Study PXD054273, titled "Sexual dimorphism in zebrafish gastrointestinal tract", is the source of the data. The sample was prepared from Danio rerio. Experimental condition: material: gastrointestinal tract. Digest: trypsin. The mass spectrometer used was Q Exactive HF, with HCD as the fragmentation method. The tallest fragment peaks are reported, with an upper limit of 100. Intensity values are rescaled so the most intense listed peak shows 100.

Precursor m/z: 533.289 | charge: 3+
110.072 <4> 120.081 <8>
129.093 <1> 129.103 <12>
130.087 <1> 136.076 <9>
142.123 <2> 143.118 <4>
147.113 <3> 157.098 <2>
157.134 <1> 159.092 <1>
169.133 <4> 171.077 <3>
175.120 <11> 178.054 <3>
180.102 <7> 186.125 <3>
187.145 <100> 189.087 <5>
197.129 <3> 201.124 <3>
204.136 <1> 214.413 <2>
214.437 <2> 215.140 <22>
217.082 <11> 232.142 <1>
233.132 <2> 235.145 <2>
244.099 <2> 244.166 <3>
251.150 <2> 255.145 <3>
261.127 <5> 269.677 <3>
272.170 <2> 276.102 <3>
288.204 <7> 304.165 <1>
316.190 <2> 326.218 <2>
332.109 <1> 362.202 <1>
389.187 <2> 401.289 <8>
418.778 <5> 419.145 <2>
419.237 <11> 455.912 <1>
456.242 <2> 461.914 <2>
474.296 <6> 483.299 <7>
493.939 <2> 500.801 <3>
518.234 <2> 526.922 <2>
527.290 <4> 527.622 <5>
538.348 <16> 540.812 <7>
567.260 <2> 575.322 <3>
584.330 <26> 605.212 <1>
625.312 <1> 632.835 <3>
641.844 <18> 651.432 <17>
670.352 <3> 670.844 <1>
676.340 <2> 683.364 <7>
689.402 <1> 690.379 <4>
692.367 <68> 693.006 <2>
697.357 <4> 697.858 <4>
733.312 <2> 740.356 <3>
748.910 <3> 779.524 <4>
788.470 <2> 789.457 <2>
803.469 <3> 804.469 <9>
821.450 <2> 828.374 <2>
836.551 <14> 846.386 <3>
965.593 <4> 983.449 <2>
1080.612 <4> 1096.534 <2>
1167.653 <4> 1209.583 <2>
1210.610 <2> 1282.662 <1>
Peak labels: y1 175.120, y2 288.204, y3 401.289, y4 538.348, y4^2 269.677, y5 651.432, y5^2 326.218, y6 779.524, y7 836.551, y7^2 418.778, y8 965.593, y8^2 483.299, y9 1080.612, y9^2 540.812, y10 1167.653, y10^2 584.330, y11^2 641.844, y12^2 692.367, y12^3 461.914, y13^2 748.910, b2 215.140, b3 316.190, y8-H2O^2 474.296, y10-H2O^2 575.322, y11-H2O^2 632.835, y12-H2O^2 683.364, b2-H2O 197.129, a2 187.145, p-H2O^3 527.290, int. GK 186.125, int. TD-CO 189.087, int. TD 217.082, int. LH 251.150, int. SDE 332.109, int. TDSD 419.145, immonium H 110.072, p-H2O^3+i 527.622
Proposed sequence: TLTDSDEGKLHILR
Confidence: 99%
Chemical formula: C68H116N20O24; Monoisotopic mass: 1596.8471 Da; Measured neutral mass: 1596.845 Da; Order not shown by the fragments: none